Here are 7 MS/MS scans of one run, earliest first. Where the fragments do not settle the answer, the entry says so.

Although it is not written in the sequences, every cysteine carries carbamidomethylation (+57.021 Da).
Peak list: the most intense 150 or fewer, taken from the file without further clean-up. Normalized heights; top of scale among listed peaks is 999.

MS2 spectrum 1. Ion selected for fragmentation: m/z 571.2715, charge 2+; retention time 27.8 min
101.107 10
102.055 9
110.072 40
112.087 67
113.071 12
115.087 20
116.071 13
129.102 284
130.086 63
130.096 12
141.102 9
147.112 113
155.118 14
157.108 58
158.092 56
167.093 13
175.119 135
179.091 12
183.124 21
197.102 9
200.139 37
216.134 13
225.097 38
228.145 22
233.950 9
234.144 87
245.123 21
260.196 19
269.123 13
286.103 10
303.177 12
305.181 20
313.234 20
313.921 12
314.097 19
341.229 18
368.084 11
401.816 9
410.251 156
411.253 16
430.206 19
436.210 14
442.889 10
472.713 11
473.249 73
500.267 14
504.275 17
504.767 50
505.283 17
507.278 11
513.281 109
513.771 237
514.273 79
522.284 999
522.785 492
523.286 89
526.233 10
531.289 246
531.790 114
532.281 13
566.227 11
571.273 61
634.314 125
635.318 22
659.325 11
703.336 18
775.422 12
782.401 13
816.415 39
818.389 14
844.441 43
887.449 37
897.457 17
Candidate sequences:
1. RAIS[Phospho]PTSSSR (prob. 0.99)
Calculated monoisotopic mass: 1140.5289 Da
Fragment matches: [(175.119, "y1"), (436.210, "y4"), (634.314, "y6"), (228.145, "b2"), (341.229, "b3"), (157.108, "y1-H2O"), (158.092, "y1-NH3"), (245.123, "y2-NH3"), (703.336, "y7-H3PO4"), (816.415, "y8-H3PO4"), (887.449, "y9-H3PO4"), (410.251, "b4-H3PO4"), (313.234, "a3"), (522.284, "p-H3PO4(2+)"), (571.273, "p(2+)"), (112.087, "R-NH3 immonium"), (411.253, "b4-H3PO4 M+1"), (522.785, "p-H3PO4(2+) M+1"), (523.286, "p-H3PO4(2+) M+2"), (635.318, "y6 M+1")]

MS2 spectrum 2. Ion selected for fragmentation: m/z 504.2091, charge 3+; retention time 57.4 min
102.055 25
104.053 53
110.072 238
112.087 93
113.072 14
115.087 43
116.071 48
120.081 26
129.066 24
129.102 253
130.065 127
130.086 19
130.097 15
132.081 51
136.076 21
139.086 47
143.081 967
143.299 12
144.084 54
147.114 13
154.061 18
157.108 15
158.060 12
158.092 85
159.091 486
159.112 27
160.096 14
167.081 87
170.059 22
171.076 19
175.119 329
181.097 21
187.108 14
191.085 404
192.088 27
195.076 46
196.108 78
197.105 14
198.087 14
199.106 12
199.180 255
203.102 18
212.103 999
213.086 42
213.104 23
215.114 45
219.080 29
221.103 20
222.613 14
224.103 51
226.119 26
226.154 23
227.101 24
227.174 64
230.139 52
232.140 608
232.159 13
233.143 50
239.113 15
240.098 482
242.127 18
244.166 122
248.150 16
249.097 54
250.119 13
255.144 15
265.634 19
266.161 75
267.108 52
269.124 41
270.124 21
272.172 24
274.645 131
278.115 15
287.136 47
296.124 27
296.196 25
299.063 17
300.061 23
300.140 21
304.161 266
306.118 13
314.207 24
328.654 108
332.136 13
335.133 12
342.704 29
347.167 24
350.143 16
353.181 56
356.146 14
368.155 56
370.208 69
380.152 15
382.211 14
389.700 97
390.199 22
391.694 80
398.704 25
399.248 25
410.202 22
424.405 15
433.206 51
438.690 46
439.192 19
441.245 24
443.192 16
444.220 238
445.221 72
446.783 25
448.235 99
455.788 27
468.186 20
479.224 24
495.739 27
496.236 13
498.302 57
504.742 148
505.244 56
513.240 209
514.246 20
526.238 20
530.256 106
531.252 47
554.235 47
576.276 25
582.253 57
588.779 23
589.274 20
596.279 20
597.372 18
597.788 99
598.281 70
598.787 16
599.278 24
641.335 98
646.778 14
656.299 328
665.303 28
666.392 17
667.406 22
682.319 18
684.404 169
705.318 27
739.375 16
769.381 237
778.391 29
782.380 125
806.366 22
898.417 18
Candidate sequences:
1. SMWTEHKS[Phospho]PDGR (prob. 0.99)
Calculated monoisotopic mass: 1509.6072 Da
Fragment matches: [(175.119, "y1"), (232.140, "y2"), (347.167, "y3"), (444.220, "y4"), (222.613, "y4(2+)"), (438.690, "y7(2+)"), (646.778, "y10(2+)"), (219.080, "b2"), (157.108, "y1-H2O"), (158.092, "y1-NH3"), (215.114, "y2-NH3"), (513.240, "y5-H3PO4"), (641.335, "y6-H3PO4"), (778.391, "y7-H3PO4"), (389.700, "y7-H3PO4(2+)"), (597.788, "y10-H3PO4(2+)"), (191.085, "a2"), (350.143, "TEH-H2O internal"), (368.155, "TEH internal"), (554.235, "WTEH internal"), (102.055, "E immonium"), (104.053, "M immonium"), (110.072, "H immonium"), (112.087, "R-NH3 immonium"), (159.091, "W immonium"), (160.096, "W immonium M+1"), (192.088, "a2 M+1"), (233.143, "y2 M+1"), (390.199, "y7-H3PO4(2+) M+1"), (439.192, "y7(2+) M+1"), (445.221, "y4 M+1"), (514.246, "y5-H3PO4 M+1")]

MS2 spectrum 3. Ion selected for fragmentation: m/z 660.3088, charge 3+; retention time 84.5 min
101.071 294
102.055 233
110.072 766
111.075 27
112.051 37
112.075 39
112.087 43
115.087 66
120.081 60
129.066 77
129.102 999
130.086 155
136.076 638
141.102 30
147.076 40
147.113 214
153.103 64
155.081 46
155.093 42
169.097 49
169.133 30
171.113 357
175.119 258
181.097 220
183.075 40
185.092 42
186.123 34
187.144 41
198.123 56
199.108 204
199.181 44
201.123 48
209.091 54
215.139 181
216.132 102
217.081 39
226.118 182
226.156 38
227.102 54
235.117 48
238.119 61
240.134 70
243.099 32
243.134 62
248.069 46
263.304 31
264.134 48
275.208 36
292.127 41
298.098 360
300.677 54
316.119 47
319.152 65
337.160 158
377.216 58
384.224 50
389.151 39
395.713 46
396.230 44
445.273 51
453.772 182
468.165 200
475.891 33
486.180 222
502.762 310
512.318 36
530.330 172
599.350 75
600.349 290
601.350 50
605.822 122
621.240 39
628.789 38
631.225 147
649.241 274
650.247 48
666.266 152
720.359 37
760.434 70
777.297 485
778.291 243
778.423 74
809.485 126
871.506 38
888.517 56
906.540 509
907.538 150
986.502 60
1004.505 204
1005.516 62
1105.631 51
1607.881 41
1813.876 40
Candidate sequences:
1. HCSTYQPTPPLS[Phospho]PASKK (prob. 0.99)
Calculated monoisotopic mass: 1977.9020 Da
Fragment matches: [(147.113, "y1"), (275.208, "y2"), (530.330, "y5"), (502.762, "y9(2+)"), (298.098, "b2"), (486.180, "b4"), (649.241, "b5"), (777.297, "b6"), (389.151, "b6(2+)"), (129.102, "y1-H2O"), (130.086, "y1-NH3"), (512.318, "y5-H2O"), (599.350, "y6-H3PO4"), (809.485, "y8-H3PO4"), (906.540, "y9-H3PO4"), (986.502, "y9-H2O"), (453.772, "y9-H3PO4(2+)"), (468.165, "b4-H2O"), (631.225, "b5-H2O"), (316.119, "b5-H2O(2+)"), (621.240, "a5"), (141.102, "PA-CO internal"), (169.097, "PA internal"), (171.113, "PT-CO internal"), (181.097, "PT-H2O internal"), (198.123, "QP-CO internal"), (199.108, "PT internal"), (216.132, "SK internal"), (226.118, "QP internal"), (248.069, "CS internal"), (264.134, "YQ-CO internal"), (292.127, "YQ internal"), (384.224, "PASK internal"), (101.071, "Q immonium"), (110.072, "H immonium"), (136.076, "Y immonium"), (111.075, "H immonium M+1"), (650.247, "b5 M+1"), (907.538, "y9-H3PO4 M+1")]

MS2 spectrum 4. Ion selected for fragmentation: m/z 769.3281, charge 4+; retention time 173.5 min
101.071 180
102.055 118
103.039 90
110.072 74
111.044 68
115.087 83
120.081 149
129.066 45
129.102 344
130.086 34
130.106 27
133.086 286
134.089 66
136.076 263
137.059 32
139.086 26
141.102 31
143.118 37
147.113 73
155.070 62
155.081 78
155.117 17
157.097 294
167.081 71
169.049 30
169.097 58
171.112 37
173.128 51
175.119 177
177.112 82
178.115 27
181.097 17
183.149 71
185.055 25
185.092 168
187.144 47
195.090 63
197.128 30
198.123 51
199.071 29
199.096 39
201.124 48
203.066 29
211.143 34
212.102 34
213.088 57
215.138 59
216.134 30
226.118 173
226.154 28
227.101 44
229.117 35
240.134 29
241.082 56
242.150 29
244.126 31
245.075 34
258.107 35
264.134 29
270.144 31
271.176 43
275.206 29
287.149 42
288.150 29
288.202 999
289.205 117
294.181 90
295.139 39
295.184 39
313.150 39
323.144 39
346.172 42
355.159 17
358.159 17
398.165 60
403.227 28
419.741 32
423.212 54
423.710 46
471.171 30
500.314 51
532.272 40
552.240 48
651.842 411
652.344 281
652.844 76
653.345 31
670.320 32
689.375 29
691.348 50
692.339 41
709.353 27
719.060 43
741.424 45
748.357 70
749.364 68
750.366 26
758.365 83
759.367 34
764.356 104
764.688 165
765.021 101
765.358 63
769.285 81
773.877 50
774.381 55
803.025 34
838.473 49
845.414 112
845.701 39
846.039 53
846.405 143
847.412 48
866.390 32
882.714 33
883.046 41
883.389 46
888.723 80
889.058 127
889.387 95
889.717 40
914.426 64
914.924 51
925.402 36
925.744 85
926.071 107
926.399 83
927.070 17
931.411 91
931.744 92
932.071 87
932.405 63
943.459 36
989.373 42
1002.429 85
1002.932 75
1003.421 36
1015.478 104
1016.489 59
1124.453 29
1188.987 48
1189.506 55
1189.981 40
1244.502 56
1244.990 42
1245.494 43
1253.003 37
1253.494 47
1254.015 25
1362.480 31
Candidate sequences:
1. SPQEEDFRCPS[Phospho]DEDFRQLPEEDLR (prob. 0.85)
2. S[Phospho]PQEEDFRCPSDEDFRQLPEEDLR (prob. 0.05)
Calculated monoisotopic mass: 3073.2761 Da
Fragment matches (best match): [(175.119, "y1"), (288.202, "y2"), (403.227, "y3"), (532.272, "y4"), (758.365, "y6"), (651.842, "y10(2+)"), (709.353, "y11(2+)"), (773.877, "y12(2+)"), (185.092, "b2"), (313.150, "b3"), (271.176, "y2-NH3"), (914.426, "y15-H3PO4(2+)"), (167.081, "b2-H2O"), (295.139, "b3-H2O"), (157.097, "a2"), (355.159, "PQE internal"), (358.159, "EDL internal"), (471.171, "PEED internal"), (101.071, "Q immonium"), (102.055, "E immonium"), (120.081, "F immonium"), (289.205, "y2 M+1"), (652.344, "y10(2+) M+1"), (652.844, "y10(2+) M+2"), (653.345, "y10(2+) M+3"), (759.367, "y6 M+1"), (774.381, "y12(2+) M+1"), (914.924, "y15-H3PO4(2+) M+1")]

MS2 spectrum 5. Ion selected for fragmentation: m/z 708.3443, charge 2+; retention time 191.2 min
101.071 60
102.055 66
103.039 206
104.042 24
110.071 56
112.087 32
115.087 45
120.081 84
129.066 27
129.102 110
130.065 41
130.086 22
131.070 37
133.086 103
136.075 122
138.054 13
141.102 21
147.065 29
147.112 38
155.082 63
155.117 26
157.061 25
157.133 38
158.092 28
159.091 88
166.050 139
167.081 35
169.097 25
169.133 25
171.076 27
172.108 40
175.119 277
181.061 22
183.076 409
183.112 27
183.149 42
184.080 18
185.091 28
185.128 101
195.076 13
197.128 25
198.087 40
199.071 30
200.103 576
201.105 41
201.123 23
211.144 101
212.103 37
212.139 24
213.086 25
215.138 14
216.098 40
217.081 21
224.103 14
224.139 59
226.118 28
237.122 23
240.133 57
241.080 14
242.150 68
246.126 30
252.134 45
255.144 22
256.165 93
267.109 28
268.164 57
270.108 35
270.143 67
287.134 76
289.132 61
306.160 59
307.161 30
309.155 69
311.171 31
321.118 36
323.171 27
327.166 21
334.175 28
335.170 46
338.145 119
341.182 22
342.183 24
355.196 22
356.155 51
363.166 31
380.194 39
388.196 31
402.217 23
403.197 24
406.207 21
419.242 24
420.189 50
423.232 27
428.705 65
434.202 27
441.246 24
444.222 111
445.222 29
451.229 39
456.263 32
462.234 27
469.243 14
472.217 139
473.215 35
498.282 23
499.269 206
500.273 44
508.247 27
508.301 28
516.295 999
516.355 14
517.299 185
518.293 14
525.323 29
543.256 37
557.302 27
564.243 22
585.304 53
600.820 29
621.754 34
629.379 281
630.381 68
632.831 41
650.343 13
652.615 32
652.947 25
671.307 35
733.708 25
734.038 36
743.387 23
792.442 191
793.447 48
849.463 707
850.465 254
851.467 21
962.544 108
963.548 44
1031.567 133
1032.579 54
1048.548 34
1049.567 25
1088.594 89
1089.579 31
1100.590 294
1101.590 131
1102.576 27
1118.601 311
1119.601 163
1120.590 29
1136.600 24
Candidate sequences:
1. AQSS[Phospho]LGYIPLMR (prob. 0.99)
Calculated monoisotopic mass: 1414.6680 Da
Fragment matches: [(175.119, "y1"), (306.160, "y2"), (419.242, "y3"), (516.295, "y4"), (629.379, "y5"), (792.442, "y6"), (849.463, "y7"), (962.544, "y8"), (200.103, "b2"), (287.134, "b3"), (158.092, "y1-NH3"), (289.132, "y2-NH3"), (402.217, "y3-NH3"), (498.282, "y4-H2O"), (499.269, "y4-NH3"), (1031.567, "y9-H3PO4"), (1118.601, "y10-H3PO4"), (183.076, "b2-NH3"), (270.108, "b3-NH3"), (356.155, "b4-H3PO4"), (469.243, "b5-H3PO4"), (172.108, "a2"), (183.149, "IP-CO internal"), (198.087, "QS-H2O internal"), (211.144, "IP internal"), (216.098, "QS internal"), (334.175, "LGY internal"), (342.183, "PLM internal"), (101.071, "Q immonium"), (112.087, "R-NH3 immonium"), (136.075, "Y immonium"), (184.080, "b2-NH3 M+1"), (201.105, "b2 M+1"), (500.273, "y4-NH3 M+1"), (517.299, "y4 M+1"), (630.381, "y5 M+1"), (793.447, "y6 M+1"), (850.465, "y7 M+1"), (851.467, "y7 M+2"), (963.548, "y8 M+1"), (1032.579, "y9-H3PO4 M+1"), (1119.601, "y10-H3PO4 M+1")]

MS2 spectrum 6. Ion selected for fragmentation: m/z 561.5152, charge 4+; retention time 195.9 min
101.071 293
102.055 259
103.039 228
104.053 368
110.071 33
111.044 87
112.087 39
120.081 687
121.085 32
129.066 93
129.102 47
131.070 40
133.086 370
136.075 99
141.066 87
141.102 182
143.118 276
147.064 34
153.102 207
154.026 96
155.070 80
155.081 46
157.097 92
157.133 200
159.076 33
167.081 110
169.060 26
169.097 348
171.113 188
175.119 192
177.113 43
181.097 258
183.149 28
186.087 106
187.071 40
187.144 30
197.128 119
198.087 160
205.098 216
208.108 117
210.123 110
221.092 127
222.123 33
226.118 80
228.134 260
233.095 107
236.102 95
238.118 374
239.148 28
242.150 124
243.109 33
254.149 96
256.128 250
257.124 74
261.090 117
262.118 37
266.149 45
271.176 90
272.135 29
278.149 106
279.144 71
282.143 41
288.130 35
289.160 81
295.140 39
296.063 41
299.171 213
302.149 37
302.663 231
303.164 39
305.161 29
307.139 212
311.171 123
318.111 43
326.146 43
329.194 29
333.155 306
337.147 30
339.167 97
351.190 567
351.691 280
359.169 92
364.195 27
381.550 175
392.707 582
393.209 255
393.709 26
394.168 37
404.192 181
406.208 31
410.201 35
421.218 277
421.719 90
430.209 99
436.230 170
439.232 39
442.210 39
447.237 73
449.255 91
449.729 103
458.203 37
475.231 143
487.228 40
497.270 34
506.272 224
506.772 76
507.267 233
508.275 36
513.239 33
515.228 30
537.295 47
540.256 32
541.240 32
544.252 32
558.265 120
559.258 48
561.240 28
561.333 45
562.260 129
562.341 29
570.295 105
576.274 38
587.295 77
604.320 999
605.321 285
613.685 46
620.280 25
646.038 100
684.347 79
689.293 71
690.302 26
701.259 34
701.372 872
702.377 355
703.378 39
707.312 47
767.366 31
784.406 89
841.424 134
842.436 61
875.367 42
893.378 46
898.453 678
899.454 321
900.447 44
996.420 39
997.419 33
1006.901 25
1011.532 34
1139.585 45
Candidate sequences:
1. FGQAATMEGIGAIGGT[Phospho]PPAFNR (prob. 0.99)
Calculated monoisotopic mass: 2242.0242 Da
Fragment matches: [(175.119, "y1"), (289.160, "y2"), (436.230, "y3"), (507.267, "y4"), (604.320, "y5"), (302.663, "y5(2+)"), (701.372, "y6"), (351.190, "y6(2+)"), (996.420, "y9"), (205.098, "b2"), (333.155, "b3"), (404.192, "b4"), (475.231, "b5"), (576.274, "b6"), (707.312, "b7"), (893.378, "b9"), (272.135, "y2-NH3"), (587.295, "y5-NH3"), (684.347, "y6-NH3"), (784.406, "y7-H3PO4"), (392.707, "y7-H3PO4(2+)"), (841.424, "y8-H3PO4"), (421.218, "y8-H3PO4(2+)"), (898.453, "y9-H3PO4"), (449.729, "y9-H3PO4(2+)"), (1011.532, "y10-H3PO4"), (506.272, "y10-H3PO4(2+)"), (1139.585, "y12-H3PO4"), (570.295, "y12-H3PO4(2+)"), (458.203, "b5-NH3"), (558.265, "b6-H2O"), (559.258, "b6-NH3"), (875.367, "b9-H2O"), (305.161, "a3"), (447.237, "a5"), (129.066, "GA internal"), (141.102, "PA-CO internal"), (143.118, "GI-CO internal"), (159.076, "EG-CO internal"), (169.060, "EG-H2O internal"), (169.097, "PA internal"), (171.113, "GI internal"), (186.087, "GQ internal"), (187.071, "EG internal"), (228.134, "GIG internal"), (233.095, "TM internal"), (242.150, "IGA internal"), (257.124, "GQA internal"), (261.090, "ME internal"), (262.118, "FN internal"), (266.149, "PPA internal"), (296.063, "GGT[Phospho] internal"), (299.171, "GIGA internal"), (318.111, "MEG internal"), (430.209, "PAFN internal"), (101.071, "Q immonium"), (102.055, "E immonium"), (104.053, "M immonium"), (112.087, "R-NH3 immonium"), (120.081, "F immonium"), (121.085, "F immonium M+1"), (303.164, "y5(2+) M+1"), (351.691, "y6(2+) M+1"), (393.209, "y7-H3PO4(2+) M+1"), (393.709, "y7-H3PO4(2+) M+2"), (421.719, "y8-H3PO4(2+) M+1"), (506.772, "y10-H3PO4(2+) M+1"), (508.275, "y4 M+1"), (605.321, "y5 M+1"), (702.377, "y6 M+1"), (703.378, "y6 M+2"), (899.454, "y9-H3PO4 M+1"), (997.419, "y9 M+1")]

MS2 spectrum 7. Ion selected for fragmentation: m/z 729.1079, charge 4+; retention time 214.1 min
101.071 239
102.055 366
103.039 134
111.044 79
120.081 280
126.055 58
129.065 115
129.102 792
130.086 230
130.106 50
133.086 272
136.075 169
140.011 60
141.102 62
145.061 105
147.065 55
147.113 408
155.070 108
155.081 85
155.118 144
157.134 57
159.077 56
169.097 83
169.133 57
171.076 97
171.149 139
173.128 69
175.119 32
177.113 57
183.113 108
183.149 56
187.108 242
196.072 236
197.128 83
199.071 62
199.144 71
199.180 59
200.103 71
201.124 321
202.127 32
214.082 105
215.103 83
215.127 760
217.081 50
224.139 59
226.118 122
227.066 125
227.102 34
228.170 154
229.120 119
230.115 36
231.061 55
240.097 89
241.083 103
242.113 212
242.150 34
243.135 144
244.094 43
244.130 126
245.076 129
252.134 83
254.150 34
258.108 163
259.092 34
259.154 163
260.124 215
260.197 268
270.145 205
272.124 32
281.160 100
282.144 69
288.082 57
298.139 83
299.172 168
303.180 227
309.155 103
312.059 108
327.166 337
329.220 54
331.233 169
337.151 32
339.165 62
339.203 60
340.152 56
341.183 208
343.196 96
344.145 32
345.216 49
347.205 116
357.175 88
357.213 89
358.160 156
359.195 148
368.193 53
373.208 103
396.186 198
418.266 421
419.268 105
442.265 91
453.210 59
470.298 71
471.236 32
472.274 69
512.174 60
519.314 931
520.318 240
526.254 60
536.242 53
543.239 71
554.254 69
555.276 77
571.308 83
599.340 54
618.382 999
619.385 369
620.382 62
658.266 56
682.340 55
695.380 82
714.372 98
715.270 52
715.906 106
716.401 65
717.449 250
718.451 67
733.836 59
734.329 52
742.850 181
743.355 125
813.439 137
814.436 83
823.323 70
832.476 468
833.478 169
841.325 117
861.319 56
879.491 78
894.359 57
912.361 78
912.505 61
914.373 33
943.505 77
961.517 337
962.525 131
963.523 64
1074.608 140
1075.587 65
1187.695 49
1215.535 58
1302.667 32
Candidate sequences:
1. GSS[Phospho]LSGTDDGAQEVVKDILEDVVTSAIK (prob. 0.75)
2. GS[Phospho]SLSGTDDGAQEVVKDILEDVVTSAIK (prob. 0.10)
3. GSSLS[Phospho]GTDDGAQEVVKDILEDVVTSAIK (prob. 0.05)
Fragment matches (best match): [(147.113, "y1"), (260.197, "y2"), (331.233, "y3"), (418.266, "y4"), (519.314, "y5"), (618.382, "y6"), (717.449, "y7"), (832.476, "y8"), (961.517, "y9"), (1074.608, "y10"), (1187.695, "y11"), (715.906, "y13(2+)"), (879.491, "y16(2+)"), (145.061, "b2"), (312.059, "b3"), (512.174, "b5"), (129.102, "y1-H2O"), (130.086, "y1-NH3"), (201.124, "y4-NH3(2+)"), (943.505, "y9-H2O"), (214.082, "b3-H3PO4"), (327.166, "b4-H3PO4"), (242.113, "TSA-H2O internal"), (244.094, "DGA internal"), (260.124, "TSA internal"), (288.082, "DDG internal"), (339.165, "QEV-H2O internal"), (340.152, "LED-H2O internal"), (343.196, "VKD internal"), (344.145, "EDV internal"), (357.175, "QEV internal"), (357.213, "KDI internal"), (358.160, "LED internal"), (359.195, "LSGT internal"), (373.208, "TSAI internal"), (442.265, "VVKD internal"), (470.298, "KDIL internal"), (101.071, "Q immonium"), (102.055, "E immonium"), (130.106, "y1-H2O M+1"), (419.268, "y4 M+1"), (520.318, "y5 M+1"), (619.385, "y6 M+1"), (718.451, "y7 M+1"), (833.478, "y8 M+1"), (962.525, "y9 M+1"), (963.523, "y9 M+2")]

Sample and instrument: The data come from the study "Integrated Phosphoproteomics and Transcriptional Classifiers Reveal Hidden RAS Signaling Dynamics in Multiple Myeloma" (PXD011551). Derived from Homo sapiens. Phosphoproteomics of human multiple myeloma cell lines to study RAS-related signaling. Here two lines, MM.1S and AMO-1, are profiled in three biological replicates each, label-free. The sample: health: multiple myeloma; strain: AMO-1; extract: phosphopeptide enrichment (Fe3+-IMAC). The sample was digested using trypsin. Fragmentation was carried out by HCD, with Q Exactive Plus as the instrument.